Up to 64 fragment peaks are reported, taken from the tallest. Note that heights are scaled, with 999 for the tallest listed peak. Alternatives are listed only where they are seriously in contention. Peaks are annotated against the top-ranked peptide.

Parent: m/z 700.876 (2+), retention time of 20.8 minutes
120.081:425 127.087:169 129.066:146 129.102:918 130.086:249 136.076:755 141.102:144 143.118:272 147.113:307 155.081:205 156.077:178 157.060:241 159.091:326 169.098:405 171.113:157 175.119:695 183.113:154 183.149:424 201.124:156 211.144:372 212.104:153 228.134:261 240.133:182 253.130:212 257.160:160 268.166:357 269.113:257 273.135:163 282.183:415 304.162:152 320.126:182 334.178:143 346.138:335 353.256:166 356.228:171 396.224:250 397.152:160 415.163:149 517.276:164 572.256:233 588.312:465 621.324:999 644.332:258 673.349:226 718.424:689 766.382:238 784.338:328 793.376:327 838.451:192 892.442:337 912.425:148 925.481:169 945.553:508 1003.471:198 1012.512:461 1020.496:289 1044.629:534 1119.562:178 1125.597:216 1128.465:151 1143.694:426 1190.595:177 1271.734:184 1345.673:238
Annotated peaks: 147.113 [y1 +K]; 621.324 [y5]; 793.376 [y7 +GD]; 892.442 [y8 +V]; 1020.496 [y9 +Q]; 1119.562 [y10 +V]; 1190.595 [y11 +A]; 644.332 [y12²⁺ +P]; 211.144 [b2 +LP]; 282.183 [b3 +A]; 1125.597 [b11]; 129.102 [y1-H2O]; 130.086 [y1-NH3]; 1003.471 [y9-NH3]; 183.149 [a2]; 268.166 [int(PAV)]; 396.224 [int(PAVQ)]; 120.081 [imm(F)]
ID: LPAVQVGDPFTEK (0.99)
Mods: none | Elemental formula: C64H101N15O20 | Calculated monoisotopic mass: 1399.7347 Da | Matched intensity: 35% | Bonds covered: 9 of 12 | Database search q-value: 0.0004 | Measured neutral mass: 1399.737 Da | Residues whose order the peaks leave open: G7-D8, P9-T11
Apparently also in the isolation window: NWRDPDQTDGPGLGYLSSHIANVER/4 at m/z 700.09, with 175.119 [y1]; 304.162 [y2]; 517.276 [y4]; 572.256 [b4]; 588.312 [y5]; 784.338 [b6]; 838.451 [y7]; 925.481 [y8]; 1012.512 [y9]; 1128.465 [b9]

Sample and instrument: Protease: trypsin. Mass spectrometer Q Exactive HF, fragmentation HCD.